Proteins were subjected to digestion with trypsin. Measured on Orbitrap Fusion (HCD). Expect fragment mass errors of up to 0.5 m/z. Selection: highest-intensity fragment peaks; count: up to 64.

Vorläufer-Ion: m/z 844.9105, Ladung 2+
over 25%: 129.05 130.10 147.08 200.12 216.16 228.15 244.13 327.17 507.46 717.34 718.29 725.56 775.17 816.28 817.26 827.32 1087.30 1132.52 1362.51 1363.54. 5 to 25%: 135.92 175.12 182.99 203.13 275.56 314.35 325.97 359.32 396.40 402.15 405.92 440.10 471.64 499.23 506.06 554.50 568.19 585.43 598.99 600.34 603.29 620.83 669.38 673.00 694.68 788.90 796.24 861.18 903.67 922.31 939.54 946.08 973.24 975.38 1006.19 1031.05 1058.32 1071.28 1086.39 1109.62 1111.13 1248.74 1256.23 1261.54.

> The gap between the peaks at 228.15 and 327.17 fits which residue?
Spacing 99.02 -> valine (V), residue mass 99.07.

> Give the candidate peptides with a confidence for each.
NLVTEDNADPNPYVK, 99%

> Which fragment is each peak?
129.05 -> y1-H2O; 135.92 -> Imm-Y; 147.08 -> y1; 200.12 -> a2; 228.15 -> b2; 327.17 -> b3; 603.29 -> y5-NH3; 717.34 -> y6; 718.29 -> y6 13C; 1132.52 -> y10; 1261.54 -> y11; 1362.51 -> y12; 1363.54 -> y12 13C

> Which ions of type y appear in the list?
y1, y6, y10, y11 and y12.

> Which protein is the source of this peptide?
Phosphatidylinositol 4-phosphate 3-kinase C2 domain-containing subunit alpha (pik3c2a.L, A0A1L8GIB5), residues 1588 to 1602; number of other genes with the same peptide: 1.